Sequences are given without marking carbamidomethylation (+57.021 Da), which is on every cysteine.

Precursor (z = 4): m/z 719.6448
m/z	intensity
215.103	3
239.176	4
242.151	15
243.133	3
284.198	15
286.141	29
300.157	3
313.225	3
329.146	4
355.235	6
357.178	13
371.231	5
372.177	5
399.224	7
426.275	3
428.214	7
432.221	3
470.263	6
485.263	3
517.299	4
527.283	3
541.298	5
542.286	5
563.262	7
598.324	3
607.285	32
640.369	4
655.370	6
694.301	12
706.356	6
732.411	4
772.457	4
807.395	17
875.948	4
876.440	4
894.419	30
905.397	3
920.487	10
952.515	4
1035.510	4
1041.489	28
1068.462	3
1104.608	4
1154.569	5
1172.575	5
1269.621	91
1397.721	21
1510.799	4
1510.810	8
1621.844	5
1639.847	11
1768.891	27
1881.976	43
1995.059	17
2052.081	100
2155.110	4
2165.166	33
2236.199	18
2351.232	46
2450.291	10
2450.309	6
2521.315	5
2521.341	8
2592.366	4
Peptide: AIVAAVDALGLLEEIKPHDLTVPYGDR
Conf.: secure, 99%
Modifications: none | Precursor error: +0.3 ppm | Intensity explained: 79% | Bond coverage: 20 of 26 | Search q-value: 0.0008 | Observed mass: 2874.550 Da
Identified fragments:
| m/z | ion |
|---|---|
| 607.285 | y5 |
| 706.356 | y6 |
| 807.395 | y7 |
| 920.487 | y8 |
| 1035.510 | y9 |
| 1172.575 | y10 |
| 1269.621 | y11 |
| 1397.721 | y12 |
| 1510.799 | y13 |
| 1639.847 | y14 |
| 1768.891 | y15 |
| 1881.976 | y16 |
| 1995.059 | y17 |
| 2052.081 | y18 |
| 2165.166 | y19 |
| 2236.199 | y20 |
| 2351.232 | y21 |
| 2450.291 | y22 |
| 2521.341 | y23 |
| 2592.366 | y24 |
| 284.198 | b3 |
| 355.235 | b4 |
| 426.275 | b5 |
| 640.369 | b7 |
| 1154.569 | y10-H2O |
| 1621.844 | y14-H2O |
| 875.948 | y15-H2O^2 |
| 876.440 | y15-NH3^2 |
| 215.103 | int(VD) |
| 242.151 | int(VAA) |
| 243.133 | int(LE) |
| 286.141 | int(AVD) |
| 300.157 | int(DAL) |
| 357.178 | int(AAVD) |
| 371.231 | int(EIK) |
| 372.177 | int(LEE) |
| 399.224 | int(VDAL) |
| 485.263 | int(LLEE) |

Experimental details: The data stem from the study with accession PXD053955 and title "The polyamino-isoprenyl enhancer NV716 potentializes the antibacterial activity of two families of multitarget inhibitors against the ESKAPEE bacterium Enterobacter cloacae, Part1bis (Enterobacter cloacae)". The sample originates from Enterobacter cloacae. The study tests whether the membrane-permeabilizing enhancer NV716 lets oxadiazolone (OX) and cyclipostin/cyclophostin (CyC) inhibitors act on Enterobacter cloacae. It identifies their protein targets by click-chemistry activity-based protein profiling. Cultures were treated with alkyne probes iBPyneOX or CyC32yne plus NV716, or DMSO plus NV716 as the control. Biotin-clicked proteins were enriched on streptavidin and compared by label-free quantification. Sample conditions: strain: ATCC 23355; material: cell lysate; extract: streptavidin enrichment of click-labelled proteins. Digestion enzyme: trypsin. Data were collected on Q Exactive Plus. Where isotope peaks gave a fragment's charge, it was converted to its singly charged m/z.